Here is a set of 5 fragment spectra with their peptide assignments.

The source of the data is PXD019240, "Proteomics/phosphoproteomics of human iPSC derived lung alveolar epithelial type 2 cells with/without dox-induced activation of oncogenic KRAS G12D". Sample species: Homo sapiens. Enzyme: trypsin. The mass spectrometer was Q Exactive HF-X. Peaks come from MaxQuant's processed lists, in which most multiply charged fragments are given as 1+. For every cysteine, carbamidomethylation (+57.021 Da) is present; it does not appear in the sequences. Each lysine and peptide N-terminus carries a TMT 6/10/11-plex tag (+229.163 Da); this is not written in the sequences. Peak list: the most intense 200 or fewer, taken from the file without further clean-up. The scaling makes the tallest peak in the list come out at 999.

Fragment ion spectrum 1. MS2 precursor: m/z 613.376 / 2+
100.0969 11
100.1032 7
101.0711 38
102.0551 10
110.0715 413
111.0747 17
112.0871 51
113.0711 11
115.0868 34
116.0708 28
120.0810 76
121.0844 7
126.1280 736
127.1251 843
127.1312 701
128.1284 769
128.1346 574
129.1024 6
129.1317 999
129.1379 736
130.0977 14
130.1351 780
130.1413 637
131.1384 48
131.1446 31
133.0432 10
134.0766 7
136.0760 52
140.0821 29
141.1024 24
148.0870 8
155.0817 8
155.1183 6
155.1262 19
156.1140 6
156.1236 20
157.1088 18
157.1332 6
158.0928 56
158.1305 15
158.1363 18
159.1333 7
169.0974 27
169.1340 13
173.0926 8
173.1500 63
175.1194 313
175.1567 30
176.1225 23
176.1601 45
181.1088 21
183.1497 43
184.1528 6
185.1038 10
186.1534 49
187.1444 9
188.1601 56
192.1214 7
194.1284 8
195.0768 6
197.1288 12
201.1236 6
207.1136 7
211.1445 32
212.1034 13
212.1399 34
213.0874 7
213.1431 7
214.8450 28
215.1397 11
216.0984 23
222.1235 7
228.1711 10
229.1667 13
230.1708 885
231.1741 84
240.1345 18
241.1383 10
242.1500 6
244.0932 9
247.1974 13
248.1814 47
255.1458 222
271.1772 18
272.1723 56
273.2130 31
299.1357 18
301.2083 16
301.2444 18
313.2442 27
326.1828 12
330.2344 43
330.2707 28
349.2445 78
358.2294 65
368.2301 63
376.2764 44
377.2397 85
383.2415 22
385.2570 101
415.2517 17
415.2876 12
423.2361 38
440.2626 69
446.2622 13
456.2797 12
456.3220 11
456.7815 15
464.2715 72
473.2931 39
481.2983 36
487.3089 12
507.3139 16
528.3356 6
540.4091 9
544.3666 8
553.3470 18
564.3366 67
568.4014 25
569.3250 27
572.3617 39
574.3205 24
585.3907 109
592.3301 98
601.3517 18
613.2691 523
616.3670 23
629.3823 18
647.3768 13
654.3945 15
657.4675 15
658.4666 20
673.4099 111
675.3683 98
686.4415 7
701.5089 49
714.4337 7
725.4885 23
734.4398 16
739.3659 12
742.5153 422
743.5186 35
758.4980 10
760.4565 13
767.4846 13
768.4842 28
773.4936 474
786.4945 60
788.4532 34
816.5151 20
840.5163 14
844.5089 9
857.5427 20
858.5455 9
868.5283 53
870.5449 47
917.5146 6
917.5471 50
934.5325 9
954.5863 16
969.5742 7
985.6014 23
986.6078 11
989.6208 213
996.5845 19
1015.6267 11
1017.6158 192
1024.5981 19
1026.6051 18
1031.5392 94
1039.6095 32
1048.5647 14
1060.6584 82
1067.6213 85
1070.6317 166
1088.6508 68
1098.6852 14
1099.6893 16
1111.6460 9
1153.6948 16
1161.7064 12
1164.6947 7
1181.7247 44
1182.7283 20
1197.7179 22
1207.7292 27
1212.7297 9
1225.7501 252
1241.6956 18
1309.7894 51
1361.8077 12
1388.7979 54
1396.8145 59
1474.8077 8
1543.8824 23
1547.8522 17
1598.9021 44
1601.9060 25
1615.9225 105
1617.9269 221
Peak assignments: immonium Q 101.0711 | immonium R-NH3 112.0871 | tag reporter 126.1280 | tag reporter 127.1251 | tag reporter 127.1312 | tag reporter 128.1284 | tag reporter 128.1346 | tag reporter 129.1317 | tag reporter 129.1379 | tag reporter 130.1351 | tag reporter 130.1413 | tag reporter 131.1384 | tag reporter 131.1446 | y1-H2O 157.1088 | y1-NH3 158.0928 | y1 175.1194 | y1+i 176.1225 | whole tag 230.1708 | whole tag+i 231.1741 | y2-NH3 255.1458 | y2 272.1723 | y3-NH3 326.1828 | a1 330.2344 | b1 358.2294 | y4-NH3 423.2361 | y4 440.2626 | a3 544.3666 | y5 553.3470 | b3 572.3617 | y6 654.3945 | b4 673.4099 | a5 758.4980 | y7 767.4846 | b5-H2O 768.4842 | b5 786.4945 | y8 868.5283 | b7 954.5863 | p 1225.7501
Sequence: QTLTIPAPR [0.99]
Monoisotopic mass: 1224.7393 Da
Protein match: Isoform 3 of Ligand-dependent corepressor (LCOR, Q96JN0-3)

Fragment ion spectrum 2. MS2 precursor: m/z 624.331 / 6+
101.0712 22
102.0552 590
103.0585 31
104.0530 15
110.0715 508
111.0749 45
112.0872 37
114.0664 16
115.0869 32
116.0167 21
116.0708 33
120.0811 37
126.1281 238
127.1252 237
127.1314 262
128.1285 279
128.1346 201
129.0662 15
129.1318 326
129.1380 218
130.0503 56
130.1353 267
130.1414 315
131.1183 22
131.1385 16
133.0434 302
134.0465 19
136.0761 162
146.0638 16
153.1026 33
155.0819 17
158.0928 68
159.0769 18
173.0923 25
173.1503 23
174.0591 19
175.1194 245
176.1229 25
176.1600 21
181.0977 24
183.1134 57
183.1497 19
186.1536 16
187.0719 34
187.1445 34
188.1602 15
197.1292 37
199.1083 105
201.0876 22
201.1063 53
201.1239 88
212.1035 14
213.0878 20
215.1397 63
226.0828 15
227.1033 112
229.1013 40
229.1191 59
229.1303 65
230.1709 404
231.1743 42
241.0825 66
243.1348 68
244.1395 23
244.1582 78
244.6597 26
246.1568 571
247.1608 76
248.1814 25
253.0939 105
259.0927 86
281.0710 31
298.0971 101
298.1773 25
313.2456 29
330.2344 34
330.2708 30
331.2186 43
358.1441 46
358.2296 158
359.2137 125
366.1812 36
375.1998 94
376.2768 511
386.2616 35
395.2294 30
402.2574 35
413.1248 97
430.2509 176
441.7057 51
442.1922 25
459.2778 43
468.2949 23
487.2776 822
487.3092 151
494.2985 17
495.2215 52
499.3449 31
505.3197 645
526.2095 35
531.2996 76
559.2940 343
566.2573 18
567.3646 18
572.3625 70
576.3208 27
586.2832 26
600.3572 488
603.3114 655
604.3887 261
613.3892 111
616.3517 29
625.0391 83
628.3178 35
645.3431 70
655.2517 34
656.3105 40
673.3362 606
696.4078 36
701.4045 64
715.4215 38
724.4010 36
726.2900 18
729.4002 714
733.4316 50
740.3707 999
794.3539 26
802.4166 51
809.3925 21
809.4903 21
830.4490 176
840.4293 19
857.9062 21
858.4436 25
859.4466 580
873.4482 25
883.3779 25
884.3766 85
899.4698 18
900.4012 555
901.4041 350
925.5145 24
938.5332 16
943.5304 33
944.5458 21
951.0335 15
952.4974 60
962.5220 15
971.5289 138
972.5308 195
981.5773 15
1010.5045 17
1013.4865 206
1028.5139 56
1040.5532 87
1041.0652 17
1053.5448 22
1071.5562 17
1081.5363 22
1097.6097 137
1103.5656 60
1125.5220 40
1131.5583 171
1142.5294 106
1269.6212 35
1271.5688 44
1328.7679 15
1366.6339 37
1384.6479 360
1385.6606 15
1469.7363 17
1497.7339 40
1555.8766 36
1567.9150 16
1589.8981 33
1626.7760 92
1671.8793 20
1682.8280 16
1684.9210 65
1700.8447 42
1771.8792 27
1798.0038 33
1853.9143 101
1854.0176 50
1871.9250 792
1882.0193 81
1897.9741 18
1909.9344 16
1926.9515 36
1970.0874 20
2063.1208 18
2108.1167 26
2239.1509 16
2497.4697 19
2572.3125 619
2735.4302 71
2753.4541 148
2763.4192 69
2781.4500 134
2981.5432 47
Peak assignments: immonium E 102.0552 | immonium E+i 103.0585 | immonium M 104.0530 | immonium R-NH3 112.0872 | tag reporter 126.1281 | tag reporter 127.1252 | tag reporter 127.1314 | tag reporter 128.1285 | tag reporter 128.1346 | tag reporter 129.1318 | tag reporter 129.1380 | tag reporter 130.1353 | tag reporter 130.1414 | tag reporter 131.1385 | whole tag 230.1709 | whole tag+i 231.1743 | y2-H2O²⁺ 244.1582 | y2-H2O²⁺+i 244.6597 | a1 331.2186 | b1 359.2137 | y1 376.2768 | a2 402.2574 | b2 430.2509 | y2-H2O 487.3092 | y2 505.3197 | a3 531.2996 | b3 559.2940 | y3 604.3887 | a4 645.3431 | b4-NH3 656.3105 | b4 673.3362 | y4-H2O 715.4215 | y4 733.4316 | y11 1555.8766 | b11-H2O 1682.8280 | y12 1684.9210 | b11 1700.8447 | b12 1771.8792 | y13 1798.0038 | y14-NH3 1882.0193 | b14-NH3 1926.9515 | y15 1970.0874 | b21-NH3 2763.4192
Sequence: EAENPEGEEKEAATLEVERPLPMEVEK [0.90]
Monoisotopic mass: 3739.9435 Da
Protein match: Hepatoma-derived growth factor (HDGF, P51858)

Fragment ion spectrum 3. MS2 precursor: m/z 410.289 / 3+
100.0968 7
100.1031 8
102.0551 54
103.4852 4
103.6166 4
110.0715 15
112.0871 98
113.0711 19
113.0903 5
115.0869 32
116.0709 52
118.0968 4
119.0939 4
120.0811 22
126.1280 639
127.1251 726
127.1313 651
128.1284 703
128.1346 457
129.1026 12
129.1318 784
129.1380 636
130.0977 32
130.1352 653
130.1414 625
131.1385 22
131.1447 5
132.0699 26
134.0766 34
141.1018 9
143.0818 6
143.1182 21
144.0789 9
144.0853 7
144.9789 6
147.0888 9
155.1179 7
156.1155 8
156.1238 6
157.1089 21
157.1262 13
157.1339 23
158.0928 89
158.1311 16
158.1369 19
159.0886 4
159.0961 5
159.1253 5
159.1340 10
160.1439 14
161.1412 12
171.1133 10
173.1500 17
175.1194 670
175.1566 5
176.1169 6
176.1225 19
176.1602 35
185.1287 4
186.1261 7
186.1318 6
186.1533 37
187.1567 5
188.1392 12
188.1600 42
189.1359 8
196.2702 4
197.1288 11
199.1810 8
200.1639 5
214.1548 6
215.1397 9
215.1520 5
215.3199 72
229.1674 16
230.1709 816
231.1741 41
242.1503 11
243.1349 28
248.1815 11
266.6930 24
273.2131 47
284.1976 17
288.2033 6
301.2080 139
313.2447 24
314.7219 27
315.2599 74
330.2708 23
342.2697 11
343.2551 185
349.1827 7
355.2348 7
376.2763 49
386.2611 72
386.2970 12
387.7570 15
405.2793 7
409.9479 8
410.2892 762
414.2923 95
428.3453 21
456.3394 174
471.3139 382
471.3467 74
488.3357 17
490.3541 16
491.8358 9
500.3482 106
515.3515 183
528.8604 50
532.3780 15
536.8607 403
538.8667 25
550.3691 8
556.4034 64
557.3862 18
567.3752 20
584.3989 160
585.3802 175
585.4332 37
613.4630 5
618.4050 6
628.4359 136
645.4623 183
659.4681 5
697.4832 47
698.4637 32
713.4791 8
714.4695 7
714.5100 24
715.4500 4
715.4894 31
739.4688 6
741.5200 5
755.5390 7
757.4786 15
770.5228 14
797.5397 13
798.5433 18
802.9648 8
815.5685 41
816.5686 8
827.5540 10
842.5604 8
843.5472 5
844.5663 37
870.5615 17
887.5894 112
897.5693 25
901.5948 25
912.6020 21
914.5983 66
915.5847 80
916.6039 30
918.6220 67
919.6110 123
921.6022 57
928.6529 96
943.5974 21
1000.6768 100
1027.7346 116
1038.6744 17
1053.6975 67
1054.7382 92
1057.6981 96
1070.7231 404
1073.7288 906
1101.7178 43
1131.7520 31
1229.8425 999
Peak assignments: immonium R-NH3 112.0871 | immonium R-NH3+i 113.0903 | tag reporter 126.1280 | tag reporter 127.1251 | tag reporter 127.1313 | tag reporter 128.1284 | tag reporter 128.1346 | tag reporter 129.1318 | tag reporter 129.1380 | tag reporter 130.1352 | tag reporter 130.1414 | tag reporter 131.1385 | tag reporter 131.1447 | y1-H2O 157.1089 | y1-NH3 158.0928 | y1 175.1194 | y1+i 176.1225 | whole tag 230.1709 | whole tag+i 231.1741 | y2²⁺ 266.6930 | a1 273.2131 | internal LGI 284.1976 | b1 301.2080 | y3-NH3²⁺ 314.7219 | a2 386.2970 | p³⁺ 410.2892 | b2 414.2923 | b3 471.3139 | y2-NH3 515.3515 | y2 532.3780 | a4 556.4034 | b4 584.3989 | y3-NH3 628.4359 | y3 645.4623 | b5 697.4832 | y4-NH3 741.5200 | y5-NH3 798.5433 | y5 815.5685 | y5+i 816.5686 | y6 928.6529 | b6 1054.7382
Sequence: ALGILKR [0.99]
Monoisotopic mass: 1227.8433 Da
Protein match: ATP-dependent DNA helicase Q1 (RECQL, P46063)

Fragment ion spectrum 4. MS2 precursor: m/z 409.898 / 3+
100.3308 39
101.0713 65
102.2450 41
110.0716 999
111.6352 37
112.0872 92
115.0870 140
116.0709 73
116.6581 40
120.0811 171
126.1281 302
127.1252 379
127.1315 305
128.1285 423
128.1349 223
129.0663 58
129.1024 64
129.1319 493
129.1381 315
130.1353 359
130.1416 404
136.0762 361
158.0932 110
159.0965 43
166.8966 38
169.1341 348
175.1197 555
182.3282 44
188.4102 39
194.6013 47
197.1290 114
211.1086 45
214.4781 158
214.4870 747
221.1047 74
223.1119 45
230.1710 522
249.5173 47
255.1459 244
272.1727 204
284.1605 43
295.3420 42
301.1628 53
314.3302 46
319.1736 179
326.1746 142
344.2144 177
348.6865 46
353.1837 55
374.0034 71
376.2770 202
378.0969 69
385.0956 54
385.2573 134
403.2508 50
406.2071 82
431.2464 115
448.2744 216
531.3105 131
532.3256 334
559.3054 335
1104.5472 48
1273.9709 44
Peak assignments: immonium Q 101.0713 | immonium H 110.0716 | immonium R-NH3 112.0872 | immonium F 120.0811 | tag reporter 126.1281 | tag reporter 127.1252 | tag reporter 127.1315 | tag reporter 128.1285 | tag reporter 128.1349 | tag reporter 129.1319 | tag reporter 129.1381 | tag reporter 130.1353 | tag reporter 130.1416 | y1-NH3 158.0932 | y1 175.1197 | whole tag 230.1710 | y2-NH3 255.1459 | y2 272.1727 | b1 344.2144 | b4²⁺ 348.6865 | y3 385.2573 | a2 403.2508 | b2 431.2464 | a3 531.3105 | y4 532.3256 | b3 559.3054
Sequence: NSQHFLPR [0.99]
Monoisotopic mass: 1226.6723 Da
Protein match: DNA replication complex GINS protein PSF1 (GINS1, Q14691)

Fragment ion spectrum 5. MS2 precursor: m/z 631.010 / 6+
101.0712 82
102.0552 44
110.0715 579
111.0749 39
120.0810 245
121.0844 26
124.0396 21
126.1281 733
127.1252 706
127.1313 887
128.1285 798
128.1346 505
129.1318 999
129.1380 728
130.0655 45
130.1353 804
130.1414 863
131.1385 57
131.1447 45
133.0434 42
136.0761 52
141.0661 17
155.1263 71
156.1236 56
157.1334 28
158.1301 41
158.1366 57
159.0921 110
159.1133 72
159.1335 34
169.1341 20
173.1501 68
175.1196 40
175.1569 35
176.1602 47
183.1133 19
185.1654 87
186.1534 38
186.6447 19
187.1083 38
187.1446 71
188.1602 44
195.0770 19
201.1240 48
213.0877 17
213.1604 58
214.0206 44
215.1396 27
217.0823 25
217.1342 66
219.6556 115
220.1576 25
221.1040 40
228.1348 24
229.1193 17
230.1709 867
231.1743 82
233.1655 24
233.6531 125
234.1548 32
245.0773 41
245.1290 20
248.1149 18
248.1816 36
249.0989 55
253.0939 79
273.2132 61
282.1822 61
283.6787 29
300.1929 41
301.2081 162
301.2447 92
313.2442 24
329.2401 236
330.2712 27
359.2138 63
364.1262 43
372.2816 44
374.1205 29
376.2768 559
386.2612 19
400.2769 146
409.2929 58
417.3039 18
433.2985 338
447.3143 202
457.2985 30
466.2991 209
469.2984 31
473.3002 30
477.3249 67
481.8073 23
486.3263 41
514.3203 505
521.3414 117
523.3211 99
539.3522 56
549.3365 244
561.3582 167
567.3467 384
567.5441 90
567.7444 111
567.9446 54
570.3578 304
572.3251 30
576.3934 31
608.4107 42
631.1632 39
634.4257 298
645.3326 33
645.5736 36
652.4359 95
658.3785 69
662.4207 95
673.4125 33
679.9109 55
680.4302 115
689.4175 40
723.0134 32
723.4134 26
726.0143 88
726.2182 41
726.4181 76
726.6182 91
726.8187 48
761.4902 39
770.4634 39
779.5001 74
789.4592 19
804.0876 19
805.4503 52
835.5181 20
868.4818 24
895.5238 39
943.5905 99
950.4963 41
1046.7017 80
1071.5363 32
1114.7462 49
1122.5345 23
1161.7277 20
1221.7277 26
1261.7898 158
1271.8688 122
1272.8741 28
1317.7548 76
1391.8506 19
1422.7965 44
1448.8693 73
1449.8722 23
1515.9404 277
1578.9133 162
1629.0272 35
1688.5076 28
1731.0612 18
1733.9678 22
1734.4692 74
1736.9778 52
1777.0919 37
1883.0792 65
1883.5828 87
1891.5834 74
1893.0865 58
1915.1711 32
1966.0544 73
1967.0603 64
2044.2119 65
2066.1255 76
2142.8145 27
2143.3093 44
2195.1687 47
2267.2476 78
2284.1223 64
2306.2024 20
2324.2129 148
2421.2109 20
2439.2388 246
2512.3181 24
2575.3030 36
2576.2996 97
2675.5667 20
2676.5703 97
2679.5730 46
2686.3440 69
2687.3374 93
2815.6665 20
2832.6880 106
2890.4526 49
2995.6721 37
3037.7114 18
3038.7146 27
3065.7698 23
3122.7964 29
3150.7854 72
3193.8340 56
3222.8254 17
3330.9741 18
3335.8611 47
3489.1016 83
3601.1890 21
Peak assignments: immonium Q 101.0712 | immonium E 102.0552 | immonium H 110.0715 | immonium H+i 111.0749 | tag reporter 126.1281 | tag reporter 127.1252 | tag reporter 127.1313 | tag reporter 128.1285 | tag reporter 128.1346 | tag reporter 129.1318 | tag reporter 129.1380 | tag reporter 130.1353 | tag reporter 130.1414 | tag reporter 131.1385 | tag reporter 131.1447 | immonium C(cam) 133.0434 | whole tag 230.1709 | whole tag+i 231.1743 | b2²⁺ 233.6531 | b2²⁺+i 234.1548 | internal VIS-H2O 282.1822 | internal VIS 300.1929 | a1 301.2447 | b1 329.2401 | internal DEE 374.1205 | y1 376.2768 | b2 466.2991 | a3 539.3522 | b3-H2O 549.3365 | b3 567.3467 | a4 652.4359 | b4-H2O 662.4207 | b4 680.4302 | b5-H2O 761.4902 | b5 779.5001 | y9²⁺ 789.4592 | y5 1046.7017 | y6 1161.7277 | y8 1448.8693 | y8+i 1449.8722 | y12 1966.0544 | y12+i 1967.0603 | y15-NH3 2306.2024 | y16-NH3 2421.2109 | y17 2575.3030 | y17+i 2576.2996 | y18-NH3 2686.3440 | y18-NH3+i 2687.3374
Sequence: VHTIVISVQHDEEVCLDEMRDALKEK [0.90]
Monoisotopic mass: 3780.0159 Da
Protein match: S-adenosylmethionine synthase isoform type-2 (MAT2A, P31153)